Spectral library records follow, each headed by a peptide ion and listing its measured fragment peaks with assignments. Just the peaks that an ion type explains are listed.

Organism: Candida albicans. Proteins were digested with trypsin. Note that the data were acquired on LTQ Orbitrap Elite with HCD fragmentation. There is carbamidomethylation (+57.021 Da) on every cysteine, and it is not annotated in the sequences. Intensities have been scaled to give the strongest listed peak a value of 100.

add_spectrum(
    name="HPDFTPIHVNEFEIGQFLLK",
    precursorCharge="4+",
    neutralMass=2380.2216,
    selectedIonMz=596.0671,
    masses=[101.07, 102.06, 110.07, 120.08, 129.10, 130.09, 147.11, 187.15, 235.12, 260.20, 299.17, 332.14, 333.16, 373.29, 464.23, 473.23, 474.28, 520.35, 570.79, 579.79, 635.31, 644.32, 705.44, 709.34, 773.86, 782.37, 790.39, 808.41, 818.52, 945.47, 947.55],
    heights=[8, 18, 51, 100, 21, 9, 21, 20, 18, 9, 4, 4, 12, 5, 4, 10, 5, 7, 5, 6, 13, 19, 24, 4, 4, 6, 6, 14, 9, 8, 5],
    ion=["immonium Q", "immonium E", "immonium H", "immonium F", "y1-H2O", "y1-NH3", "y1", "y3^2", "b2", "y2", "internal-IGQ", "b3-H2O", "internal-GQF", "y3", "b8-H2O^2", "b8^2", "y8^2", "y4", "b10-H2O^2", "b10^2", "b11-H2O^2", "b11^2", "y6", "b12-NH3^2", "b13-NH3^2", "b13^2", "b7-H2O", "b7", "y7", "b8", "y8"]
)
Estimated confidence: 99%

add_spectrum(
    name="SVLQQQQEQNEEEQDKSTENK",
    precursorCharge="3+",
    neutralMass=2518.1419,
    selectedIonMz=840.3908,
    masses=[101.07, 102.06, 129.10, 130.09, 147.11, 159.11, 187.11, 240.10, 242.15, 244.09, 244.13, 257.13, 258.11, 261.16, 300.19, 368.16, 370.21, 385.18, 386.17, 390.20, 428.26, 491.25, 556.31, 578.28, 706.38, 725.82, 780.84, 781.34, 789.86, 790.35, 821.41, 845.37, 854.37, 909.40, 909.89, 918.40, 932.43, 949.46, 973.41, 973.93, 982.43, 1037.46, 1037.96, 1046.47, 1061.47, 1078.50, 1101.48, 1101.99, 1110.49, 1158.51, 1167.04, 1207.55, 1450.65],
    heights=[25, 6, 26, 6, 15, 100, 82, 32, 43, 5, 8, 25, 8, 28, 19, 19, 7, 8, 6, 5, 7, 10, 5, 19, 16, 9, 5, 10, 7, 10, 13, 9, 15, 7, 15, 11, 5, 6, 8, 28, 12, 10, 33, 11, 4, 9, 5, 20, 6, 5, 9, 8, 8],
    ion=["immonium Q", "immonium E", "y1-H2O", "y1-NH3", "y1", "a2", "b2", "internal-QE-H2O", "internal-LQ", "internal-NE", "y2-NH3", "internal-QQ", "internal-QE", "y2", "b3", "internal-QQE-H2O", "internal-LQQ", "internal-QQQ", "internal-QQE", "y3", "b4", "y4", "b5", "y5", "y6", "y12^2", "y13-H2O^2", "y13-NH3^2", "y13^2", "y13^2 M+1", "y7", "y14-H2O^2", "y14^2", "y15-H2O^2", "y15-NH3^2", "y15^2", "y8-NH3", "y8", "y16-H2O^2", "y16-NH3^2", "y16^2", "y17-H2O^2", "y17-NH3^2", "y17^2", "y9-NH3", "y9", "y18-H2O^2", "y18-NH3^2", "y18^2", "y19-NH3^2", "y19^2", "y10", "y12"]
)
Estimated confidence: 99%

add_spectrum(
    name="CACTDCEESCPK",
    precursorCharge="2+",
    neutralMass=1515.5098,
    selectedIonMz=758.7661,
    masses=[102.06, 129.10, 130.09, 133.04, 147.11, 204.08, 226.16, 232.08, 234.09, 244.17, 262.09, 290.08, 359.10, 364.11, 377.12, 392.11, 404.20, 405.11, 419.12, 491.23, 602.26, 608.18, 620.27, 643.24, 749.32, 909.35, 1024.38, 1125.43, 1268.44, 1269.44, 1285.46],
    heights=[6, 54, 12, 81, 23, 100, 11, 60, 6, 54, 9, 5, 5, 4, 9, 34, 19, 4, 5, 26, 4, 4, 14, 5, 13, 24, 25, 37, 4, 5, 36],
    ion=["immonium E", "y1-H2O", "y1-NH3", "a1", "y1", "a2", "y2-H2O", "b2", "internal-CT-CO", "y2", "internal-CT", "internal-CE", "internal-CTD-H2O", "a3", "internal-CTD", "b3", "y3", "internal-DCE", "internal-CEE", "y4", "y5-H2O", "b5", "y5", "y10^2", "y6", "y7", "y8", "y9", "y10-NH3", "y10-NH3 M+1", "y10"]
)
Estimated confidence: 99%